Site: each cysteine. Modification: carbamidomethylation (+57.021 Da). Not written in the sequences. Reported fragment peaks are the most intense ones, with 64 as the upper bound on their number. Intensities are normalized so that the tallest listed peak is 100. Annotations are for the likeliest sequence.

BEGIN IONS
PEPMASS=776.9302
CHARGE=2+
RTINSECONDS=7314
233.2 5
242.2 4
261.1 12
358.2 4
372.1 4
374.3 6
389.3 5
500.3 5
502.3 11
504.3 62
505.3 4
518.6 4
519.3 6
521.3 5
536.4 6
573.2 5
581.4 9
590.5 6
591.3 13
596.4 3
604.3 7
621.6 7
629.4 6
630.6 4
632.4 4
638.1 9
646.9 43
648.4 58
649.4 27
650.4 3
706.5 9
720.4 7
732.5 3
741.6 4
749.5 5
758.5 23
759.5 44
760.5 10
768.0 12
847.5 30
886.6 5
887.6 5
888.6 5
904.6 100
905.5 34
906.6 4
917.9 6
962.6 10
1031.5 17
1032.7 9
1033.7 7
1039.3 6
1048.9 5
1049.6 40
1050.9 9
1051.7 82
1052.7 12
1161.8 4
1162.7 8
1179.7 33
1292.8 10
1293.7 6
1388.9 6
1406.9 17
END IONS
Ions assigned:
242.2  y2-H2O
389.3  y3-H2O
504.3  y4
505.3  y4 iso1
521.3  b4
632.4  b5-H2O
758.5  y7-NH3
768.0  precursor-H2O^2
886.6  y8-NH3
1031.5  b9-H2O
1049.6  b9
1388.9  b12-H2O
1406.9  b12
Proposed sequence: [+43.0058]-HVIQEKDGVPFLK
Posterior probability: 50%
Could also be: none

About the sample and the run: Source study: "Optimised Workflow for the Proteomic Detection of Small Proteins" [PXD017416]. The sample was sourced from Bacillus subtilis subsp. subtilis str. 168. Experimental condition: strain: 168 trp+; material: cells; extract: Lys-C digest; method: LTQ Orbitrap Elite, CID. The spectra were recorded with CID fragmentation. Fragment masses are of low resolution, good to about 0.5 m/z.